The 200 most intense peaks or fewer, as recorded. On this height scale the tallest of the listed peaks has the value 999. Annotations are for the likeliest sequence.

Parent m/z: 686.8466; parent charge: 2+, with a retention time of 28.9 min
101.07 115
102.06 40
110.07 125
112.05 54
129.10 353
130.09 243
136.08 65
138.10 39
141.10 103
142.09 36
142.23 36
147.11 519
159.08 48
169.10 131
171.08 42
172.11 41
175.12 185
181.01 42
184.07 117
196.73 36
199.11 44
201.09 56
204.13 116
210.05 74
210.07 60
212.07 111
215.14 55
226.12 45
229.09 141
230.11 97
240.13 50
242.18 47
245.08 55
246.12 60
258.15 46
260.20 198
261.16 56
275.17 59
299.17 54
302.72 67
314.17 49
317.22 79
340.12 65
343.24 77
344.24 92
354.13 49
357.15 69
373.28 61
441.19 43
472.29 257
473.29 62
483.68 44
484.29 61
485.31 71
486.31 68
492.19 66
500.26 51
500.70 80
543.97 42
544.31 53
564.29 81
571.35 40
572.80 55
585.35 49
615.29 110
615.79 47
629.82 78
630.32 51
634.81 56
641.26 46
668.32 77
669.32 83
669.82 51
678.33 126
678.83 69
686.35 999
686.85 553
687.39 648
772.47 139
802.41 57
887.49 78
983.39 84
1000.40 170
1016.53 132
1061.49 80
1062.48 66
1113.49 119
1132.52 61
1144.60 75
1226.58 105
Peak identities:
* 147.11 = y1 +K
* 260.20 = y2 +L
* 373.28 = y3 +I
* 772.47 = y6 +QRD
* 887.49 = y7 +D
* 1016.53 = y8 +E
* 1144.60 = y9 +Q
* 572.80 = y9^2+
* 629.82 = y10^2+ +N
* 229.09 = b2 +NN
* 357.15 = b3 +Q
* 1000.40 = b8
* 500.70 = b8^2+
* 1113.49 = b9 +I
* 1226.58 = b10 +L
* 129.10 = y1-18
* 130.09 = y1-17
* 242.18 = y2-18
* 500.26 = y8-17^2+
* 564.29 = y9-17^2+
* 212.07 = b2-17
* 340.12 = b3-17
* 983.39 = b8-17
* 492.19 = b8-17^2+
* 678.33 = p-17^2+
* 245.08 = ED internal
* 101.07 = immonium Q
* 102.06 = immonium E
* 630.32 = y10^2+ iso1
* 678.83 = p-17^2+ iso1
Sequence: NNQEDQRDILK
Est. probability: 99%
Also possible: none close
Monoisotopic mass: 1371.6743 Da
Explained intensity: 37%
Species: Caenorhabditis elegans
Observed mass: 1371.679 Da
Order not shown by the fragments: Q6-D8

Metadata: Species listed for the study: Caenorhabditis elegans and Homo sapiens. Protease for the digest: trypsin. For these measurements the instrument was Q Exactive HF and fragmentation was done by HCD.